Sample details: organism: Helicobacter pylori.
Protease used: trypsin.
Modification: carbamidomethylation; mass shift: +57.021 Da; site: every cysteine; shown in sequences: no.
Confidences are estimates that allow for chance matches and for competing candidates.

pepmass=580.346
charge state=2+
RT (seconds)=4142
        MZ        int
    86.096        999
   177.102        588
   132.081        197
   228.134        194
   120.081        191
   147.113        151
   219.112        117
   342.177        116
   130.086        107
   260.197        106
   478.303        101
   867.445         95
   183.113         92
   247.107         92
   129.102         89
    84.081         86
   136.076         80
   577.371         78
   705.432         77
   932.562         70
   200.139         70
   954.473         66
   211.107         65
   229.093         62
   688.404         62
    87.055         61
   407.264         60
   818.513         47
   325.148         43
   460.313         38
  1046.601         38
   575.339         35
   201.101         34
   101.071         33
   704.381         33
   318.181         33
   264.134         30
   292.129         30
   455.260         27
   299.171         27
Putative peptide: INNLQVAFLK (prob. 0.35); INNLQVAFIK (prob. 0.30); INNIQVAFLK (prob. 0.30)
I/L variants: identical fragment masses.
Peak identities under the best match: {"imm K-NH3": 84.081, "imm L/I": 86.096, "imm N": 87.055, "imm Q": 101.071, "imm F": 120.081, "y1-H2O": 129.102, "y1-NH3": 130.086, "y1": 147.113, "a2": 200.139, "b2-NH3": 211.107, "int AF": 219.112, "b2": 228.134, "int NN": 229.093, "y2": 260.197, "int QVA": 299.171, "int VAF": 318.181, "b3-NH3": 325.148, "b3": 342.177, "y3": 407.264, "b4": 455.260, "y4": 478.303, "y5": 577.371, "y6-NH3": 688.404, "y6": 705.432, "y7": 818.513, "y8": 932.562, "y9": 1046.601}